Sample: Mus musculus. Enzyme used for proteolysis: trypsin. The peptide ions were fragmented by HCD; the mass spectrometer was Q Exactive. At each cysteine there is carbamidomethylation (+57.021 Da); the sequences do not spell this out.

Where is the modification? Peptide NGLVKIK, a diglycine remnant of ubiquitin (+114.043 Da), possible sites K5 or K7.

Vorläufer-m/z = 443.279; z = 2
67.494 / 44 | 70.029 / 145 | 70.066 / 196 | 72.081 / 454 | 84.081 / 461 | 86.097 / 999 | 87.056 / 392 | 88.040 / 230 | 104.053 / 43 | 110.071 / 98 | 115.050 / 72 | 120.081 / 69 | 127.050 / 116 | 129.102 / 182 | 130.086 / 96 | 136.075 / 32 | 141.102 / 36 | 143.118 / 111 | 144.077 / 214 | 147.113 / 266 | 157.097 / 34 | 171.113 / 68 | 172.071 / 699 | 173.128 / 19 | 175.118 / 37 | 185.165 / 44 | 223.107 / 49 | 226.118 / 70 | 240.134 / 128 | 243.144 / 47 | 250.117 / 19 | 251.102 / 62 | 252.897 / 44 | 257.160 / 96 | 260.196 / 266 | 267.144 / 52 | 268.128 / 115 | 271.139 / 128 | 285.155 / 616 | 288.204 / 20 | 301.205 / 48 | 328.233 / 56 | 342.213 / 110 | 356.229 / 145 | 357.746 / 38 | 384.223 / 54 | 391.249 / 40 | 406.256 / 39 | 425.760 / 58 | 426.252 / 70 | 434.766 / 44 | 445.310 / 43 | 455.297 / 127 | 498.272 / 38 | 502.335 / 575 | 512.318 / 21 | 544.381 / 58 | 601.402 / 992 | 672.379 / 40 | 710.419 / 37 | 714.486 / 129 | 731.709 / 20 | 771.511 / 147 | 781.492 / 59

The site that agrees with y1 at 147.113 and y2 at 260.196 is K5 and not K7. Assigned site K5: NGLVK(+114.04)IK.

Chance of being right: 0.99
Annotation:
147.113 → y1
260.196 → y2
502.335 → y3
601.402 → y4
301.205 → y4^2
714.486 → y5
357.746 → y5^2
771.511 → y6
172.071 → b2
285.155 → b3
384.223 → b4
129.102 → y1-18
130.086 → y1-17
267.144 → b3-18
268.128 → b3-17
87.056 → a1
144.077 → a2
257.160 → a3
356.229 → a4
434.766 → precursor-17^2
143.118 → int(GL-28)
171.113 → int(GL)
342.213 → int(VK(+114.04))
455.297 → int(LVK(+114.04))
512.318 → int(GLVK(+114.04))
72.081 → immonium V
84.081 → immonium K-17
86.097 → immonium L/I